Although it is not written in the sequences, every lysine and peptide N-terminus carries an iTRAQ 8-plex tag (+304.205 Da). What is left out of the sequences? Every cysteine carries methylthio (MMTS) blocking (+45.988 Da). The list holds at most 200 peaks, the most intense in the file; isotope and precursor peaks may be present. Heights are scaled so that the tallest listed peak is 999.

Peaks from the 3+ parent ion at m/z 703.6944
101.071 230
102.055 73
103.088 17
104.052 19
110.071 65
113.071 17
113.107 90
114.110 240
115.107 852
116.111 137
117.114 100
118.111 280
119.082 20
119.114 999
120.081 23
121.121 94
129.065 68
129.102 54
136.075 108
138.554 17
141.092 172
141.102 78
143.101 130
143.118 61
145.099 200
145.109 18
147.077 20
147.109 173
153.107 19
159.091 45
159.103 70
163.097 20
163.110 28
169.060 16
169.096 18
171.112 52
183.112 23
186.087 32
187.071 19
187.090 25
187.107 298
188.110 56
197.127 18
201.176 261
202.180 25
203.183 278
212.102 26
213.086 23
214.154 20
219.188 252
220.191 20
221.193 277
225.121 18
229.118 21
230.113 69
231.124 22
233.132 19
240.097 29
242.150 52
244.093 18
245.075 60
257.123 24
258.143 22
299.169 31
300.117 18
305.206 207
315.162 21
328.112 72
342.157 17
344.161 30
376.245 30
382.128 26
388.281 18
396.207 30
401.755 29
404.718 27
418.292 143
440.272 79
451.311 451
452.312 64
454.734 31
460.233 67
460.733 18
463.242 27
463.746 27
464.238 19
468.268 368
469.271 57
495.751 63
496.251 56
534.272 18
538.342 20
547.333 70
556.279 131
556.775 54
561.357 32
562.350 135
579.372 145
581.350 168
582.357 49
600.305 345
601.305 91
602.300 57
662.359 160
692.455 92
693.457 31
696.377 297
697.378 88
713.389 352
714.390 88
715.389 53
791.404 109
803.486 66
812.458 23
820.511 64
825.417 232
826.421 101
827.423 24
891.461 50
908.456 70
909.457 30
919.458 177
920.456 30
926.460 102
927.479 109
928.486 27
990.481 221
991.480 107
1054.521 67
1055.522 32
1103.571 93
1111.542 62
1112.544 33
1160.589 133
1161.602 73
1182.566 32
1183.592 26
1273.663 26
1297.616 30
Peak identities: tag reporter 119.114 | tag reporter 115.107 | y1 451.311 | b1 468.268 | y3 713.389 | y2 600.305 | b3 696.377 | tag reporter 118.111 | tag reporter 114.110 | b4 825.417 | imm Q 101.071 | cleaved tag 305.206 | b2 581.350 | tag reporter 116.111 | y5 927.479 | imm Y 136.075 | b5 926.460 | b4 iso1 826.421 | tag reporter 117.114 | tag reporter 121.121 | y2 iso1 601.305 | tag reporter 113.107 | b3 iso1 697.378 | y3 iso1 714.390 | a1 440.272 | b5-H2O 908.456 | b6 1054.521 | y1 iso1 452.312 | b7 1111.542 | b1 iso1 469.271 | y3 iso2 715.389 | b2 iso1 582.357 | b7 iso1 1112.544 | b6 iso1 1055.522 | b8 1182.566 | b5-H2O iso1 909.457 | y5 iso1 928.486 | y8 1183.592 | b4 iso2 827.423 | y4 812.458 | y5^2 464.238
Potential peptides:
1) YLDETQGAN[+0.9840]VICK, 99%
Modified residues: deamidation on N9 | Chemical formula: C77[13C]14H149N21[15N]2O29S2 | Calculated mass: 2108.0743 Da | Intensity explained: 52% | Bonds covered: 12 of 12 | Neutral mass: 2108.061 Da | Residues the ladder does not order: none

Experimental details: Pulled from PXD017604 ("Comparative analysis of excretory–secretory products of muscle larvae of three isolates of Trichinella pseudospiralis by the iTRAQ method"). The sample under study is from Trichinella pseudospiralis. Excretory-secretory products of muscle larvae from three geographic isolates of Trichinella pseudospiralis (Russia, USA, Australia) were compared by iTRAQ-based quantitative proteomics. Each isolate was labelled with two iTRAQ channels, and all six were pooled, so every run holds all isolates. The sample: material: excretory-secretory products of muscle larvae; time: muscle larva stage; isolates mixed: USA, Australia, Russia (2 channels each). Digestion of the proteins employed trypsin. Instrument = Q Exactive.